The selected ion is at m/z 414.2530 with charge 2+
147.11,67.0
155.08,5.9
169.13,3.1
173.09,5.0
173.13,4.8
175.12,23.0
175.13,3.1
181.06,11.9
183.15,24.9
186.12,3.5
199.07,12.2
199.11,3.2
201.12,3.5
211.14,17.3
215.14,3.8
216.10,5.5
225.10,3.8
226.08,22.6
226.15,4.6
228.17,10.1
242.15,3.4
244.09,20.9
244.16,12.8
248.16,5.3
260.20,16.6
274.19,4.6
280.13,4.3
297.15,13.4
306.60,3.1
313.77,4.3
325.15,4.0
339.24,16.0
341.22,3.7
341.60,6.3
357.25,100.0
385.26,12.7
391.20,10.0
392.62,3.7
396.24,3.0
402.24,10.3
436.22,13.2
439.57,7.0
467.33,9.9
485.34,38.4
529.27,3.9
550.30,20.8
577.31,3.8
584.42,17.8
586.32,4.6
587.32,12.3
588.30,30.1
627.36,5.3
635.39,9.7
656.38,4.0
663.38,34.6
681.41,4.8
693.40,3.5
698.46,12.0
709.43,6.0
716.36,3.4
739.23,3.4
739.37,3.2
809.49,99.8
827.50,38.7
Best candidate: ENVKPIK, 0.99
Modified residues: none; Elemental formula: C37H66N10O11; Calculated mass: 826.4913 Da; Mass error: +0.2 ppm; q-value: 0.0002; Species: Homo sapiens; Neutral mass: 826.491 Da; Order not fixed by the main ion series: none
Peaks accounted for: y1 = 147.11, internal PI-CO = 183.15, internal PI = 211.14, a2 = 216.10, b2-H2O = 226.08, internal KP = 226.15, internal VK = 228.17, b2 = 244.09, y2 = 260.20, b3-H2O = 325.15, y3-H2O = 339.24, y6-NH3^2+ = 341.22, y3 = 357.25, y4-H2O = 467.33, y4 = 485.34, b5-H2O = 550.30, y5 = 584.42, b6-H2O = 663.38, y6 = 698.46, parent = 827.50

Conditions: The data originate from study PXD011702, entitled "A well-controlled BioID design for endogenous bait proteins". Taxon: Homo sapiens. Conditions of this sample: strain: HCT116; material: cells; treatment: doxorubicin and biotin; dose: doxorubicin 1 µM; biotin 50 µM; time: 24 h; medium: McCoy's 5A with dialyzed FBS; extract: streptavidin enrichment of biotinylated proteins. Protease for the digest: trypsin. Acquisition instrument: Q Exactive. The software merged each recognised isotope cluster into one peak at charge 1.